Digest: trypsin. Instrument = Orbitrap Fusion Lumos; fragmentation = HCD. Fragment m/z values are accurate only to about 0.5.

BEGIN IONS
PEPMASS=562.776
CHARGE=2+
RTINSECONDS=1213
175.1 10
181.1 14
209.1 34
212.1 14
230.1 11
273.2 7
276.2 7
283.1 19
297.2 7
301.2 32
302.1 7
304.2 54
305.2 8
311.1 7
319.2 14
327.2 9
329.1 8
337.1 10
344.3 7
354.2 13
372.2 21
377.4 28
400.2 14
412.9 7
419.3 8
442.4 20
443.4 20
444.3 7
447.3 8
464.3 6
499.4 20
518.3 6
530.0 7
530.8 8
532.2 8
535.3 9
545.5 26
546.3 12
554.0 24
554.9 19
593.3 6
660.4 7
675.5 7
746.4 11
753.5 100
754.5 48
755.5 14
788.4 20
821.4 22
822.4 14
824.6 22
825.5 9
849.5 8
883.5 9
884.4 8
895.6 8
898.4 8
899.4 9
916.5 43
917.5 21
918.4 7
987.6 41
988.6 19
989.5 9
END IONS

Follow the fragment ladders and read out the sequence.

The neutral mass of the precursor (m/z 562.776, 2+) is 1123.537 Da.

y series (read from the C-terminus; start 19.018, water plus a proton):
y1 175.1: +156.1 = R
y2 304.2: +129.1 = E
y3 419.3: +115.1 = D
y4 532.2: +112.9 = L/I
y5 660.4: +128.2 = K/Q
y6 788.4: +128.0 = K/Q
y7 916.5: +128.1 = K/Q
y8 987.6: +71.1 = A
Whole peptide (MH+) minus the last y ion: 136.9 = H

From the N-terminus, the b series, with one proton (1.007) as its origin:
b2 209.1: +208.1 = possibly A + H (order not shown)
b3 337.1: +128.0 = K/Q
b5 593.3: +256.2 = a gap consistent with K/Q + K/Q
b7 821.4: +228.1 = possibly D + L/I, or E + V, or M + P, or N + N (order not shown)
Gap between the last b ion and the whole peptide (MH+, less water): 285.1 = possibly E + R, or V + W (order not shown)

Result: HAQQQLDER, 1123.537 Da (calculated). These steps cannot tell L from I or K from Q.

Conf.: 0.99
Assignments: 304.2 = y2+, 916.5 = y7+, 987.6 = y8+, 209.1 = b2+, 554.0 = prec-H2O++, 821.4 = b7+, 917.5 = y7+ isotope, 788.4 = y6+, 988.6 = y8+ isotope, 319.2 = b3-H2O+, 822.4 = b7+ isotope, 181.1 = a2+, 175.1 = y1+, 337.1 = b3+, 899.4 = y7-NH3+, 419.3 = y3+, 447.3 = b4-H2O+, 532.2 = y4+, 297.2 = b5++, 660.4 = y5+, 593.3 = b5+